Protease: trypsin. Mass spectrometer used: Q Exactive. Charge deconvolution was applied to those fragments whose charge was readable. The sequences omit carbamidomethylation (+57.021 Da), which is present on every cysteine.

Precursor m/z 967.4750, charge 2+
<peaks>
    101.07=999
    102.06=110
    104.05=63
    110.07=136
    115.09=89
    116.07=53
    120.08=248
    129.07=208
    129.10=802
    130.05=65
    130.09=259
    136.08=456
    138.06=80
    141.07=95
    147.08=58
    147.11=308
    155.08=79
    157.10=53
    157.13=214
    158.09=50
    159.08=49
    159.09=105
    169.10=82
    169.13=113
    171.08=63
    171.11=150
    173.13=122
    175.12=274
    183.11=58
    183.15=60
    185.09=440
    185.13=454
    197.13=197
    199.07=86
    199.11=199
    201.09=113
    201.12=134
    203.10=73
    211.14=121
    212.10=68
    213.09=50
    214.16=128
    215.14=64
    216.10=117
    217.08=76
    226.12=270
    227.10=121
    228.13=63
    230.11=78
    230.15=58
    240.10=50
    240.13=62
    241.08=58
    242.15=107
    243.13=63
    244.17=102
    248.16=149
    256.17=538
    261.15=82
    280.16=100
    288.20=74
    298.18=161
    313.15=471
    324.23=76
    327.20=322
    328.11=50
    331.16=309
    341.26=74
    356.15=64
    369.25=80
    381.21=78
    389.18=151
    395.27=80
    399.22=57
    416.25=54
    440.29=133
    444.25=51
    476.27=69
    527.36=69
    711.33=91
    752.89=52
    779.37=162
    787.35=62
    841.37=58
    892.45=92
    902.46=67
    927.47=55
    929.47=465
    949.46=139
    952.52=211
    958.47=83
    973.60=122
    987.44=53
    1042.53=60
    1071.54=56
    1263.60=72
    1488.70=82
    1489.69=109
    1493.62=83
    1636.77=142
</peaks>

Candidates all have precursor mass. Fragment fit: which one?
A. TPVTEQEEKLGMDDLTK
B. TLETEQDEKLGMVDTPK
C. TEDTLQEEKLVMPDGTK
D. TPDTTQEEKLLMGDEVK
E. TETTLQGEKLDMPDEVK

The answer is A. Totals of matched b and y ions: 10 for A, 3 for B, 2 for C, 2 for D and 1 for E.

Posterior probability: 99%
Marked peaks:
101.07: Q immonium
102.06: E immonium
104.05: M immonium
129.10: y1-H2O
130.09: y1-NH3
147.11: y1
171.11: a2
199.11: b2
230.15: y2-H2O
248.16: y2
280.16: b3-H2O
298.18: b3
381.21: b4-H2O
399.22: b4
476.27: y4
779.37: y7
787.35: b14 2+
892.45: y8
958.47: parent-H2O 2+
1636.77: y14